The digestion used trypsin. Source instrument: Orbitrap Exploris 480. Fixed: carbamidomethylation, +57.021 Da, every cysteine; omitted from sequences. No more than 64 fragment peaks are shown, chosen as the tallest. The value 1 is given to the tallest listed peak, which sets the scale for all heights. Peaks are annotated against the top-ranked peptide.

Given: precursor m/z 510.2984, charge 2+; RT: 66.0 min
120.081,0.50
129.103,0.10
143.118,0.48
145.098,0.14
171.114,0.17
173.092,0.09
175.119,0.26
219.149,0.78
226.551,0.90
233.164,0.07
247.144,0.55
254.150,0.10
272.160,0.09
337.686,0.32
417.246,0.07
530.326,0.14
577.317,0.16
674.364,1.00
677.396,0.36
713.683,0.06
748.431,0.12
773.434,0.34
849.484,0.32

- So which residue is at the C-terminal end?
  R, that is, arginine.

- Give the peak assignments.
  120.081 F immonium, 143.118 a2, 677.396 y5, 849.484 y7, 175.119 y1, 171.114 b2, 530.326 y4, 748.431 y6, 254.150 b3-H2O, 272.160 b3, 417.246 y3

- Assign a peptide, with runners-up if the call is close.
  GITAFIIER
Estimated confidence: 99%

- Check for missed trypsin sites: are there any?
  No, none.

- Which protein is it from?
  Acyl-CoA dehydrogenase NM domain-like protein (DAEQUDRAFT_726091, A0A165QQF9, Daedalea quercina), residues 221 to 229; number of other genes with the same peptide: 1.